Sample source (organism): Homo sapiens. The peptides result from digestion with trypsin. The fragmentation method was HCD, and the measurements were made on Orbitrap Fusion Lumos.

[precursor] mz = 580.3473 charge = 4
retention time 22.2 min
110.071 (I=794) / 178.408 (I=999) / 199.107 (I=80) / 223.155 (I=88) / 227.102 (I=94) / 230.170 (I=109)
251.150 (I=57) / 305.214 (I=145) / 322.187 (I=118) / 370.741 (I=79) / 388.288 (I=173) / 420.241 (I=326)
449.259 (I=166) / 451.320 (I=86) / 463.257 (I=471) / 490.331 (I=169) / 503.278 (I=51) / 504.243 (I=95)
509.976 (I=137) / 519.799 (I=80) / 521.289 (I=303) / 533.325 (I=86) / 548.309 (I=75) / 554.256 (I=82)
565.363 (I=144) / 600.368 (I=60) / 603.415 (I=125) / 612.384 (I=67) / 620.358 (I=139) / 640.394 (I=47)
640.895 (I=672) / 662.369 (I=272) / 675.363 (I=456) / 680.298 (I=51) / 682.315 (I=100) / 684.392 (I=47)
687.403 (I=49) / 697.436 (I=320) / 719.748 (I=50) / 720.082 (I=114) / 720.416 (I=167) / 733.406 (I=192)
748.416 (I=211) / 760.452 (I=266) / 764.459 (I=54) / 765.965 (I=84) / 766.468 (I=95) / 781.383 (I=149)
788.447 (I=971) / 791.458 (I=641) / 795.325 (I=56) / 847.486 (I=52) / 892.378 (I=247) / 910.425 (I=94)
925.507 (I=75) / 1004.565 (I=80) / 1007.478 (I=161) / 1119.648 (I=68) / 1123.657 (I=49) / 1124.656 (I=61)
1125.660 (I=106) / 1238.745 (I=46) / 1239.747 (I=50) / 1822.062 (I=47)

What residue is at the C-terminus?
Residue: lysine (K).

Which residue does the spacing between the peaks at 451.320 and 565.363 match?
The gap is 114.043, which matches asparagine (N), residue mass 114.043.

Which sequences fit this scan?
(+304.21)-DTPGLHIGK(+304.21)PENK(+304.21), 99%

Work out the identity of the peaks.
110.071 -> imm H, 199.107 -> int TP, 223.155 -> int LH-CO, 227.102 -> int PE, 251.150 -> int LH, 305.214 -> intact tag, 420.241 -> b(1), 451.320 -> y(1), 463.257 -> b(6) 2+, 490.331 -> int GK(+304.21), 503.278 -> b(2)-H2O, 509.976 -> b(9) 3+, 519.799 -> b(7) 2+, 521.289 -> b(2), 548.309 -> b(8) 2+, 565.363 -> y(2), 603.415 -> int IGK(+304.21), 612.384 -> y(5) 2+, 640.895 -> y(6) 2+, 675.363 -> b(4), 697.436 -> y(7) 2+, 760.452 -> a(5), 764.459 -> b(9) 2+, 765.965 -> y(8) 2+, 766.468 -> y(8) 2+ isotope, 788.447 -> b(5), 791.458 -> y(4), 925.507 -> b(6)

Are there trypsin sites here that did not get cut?
Count: 0.

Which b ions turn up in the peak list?
b1, b2, b4, b5, b6, b7, b8 and b9.

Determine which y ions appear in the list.
y1, y2, y4, y5, y6, y7 and y8.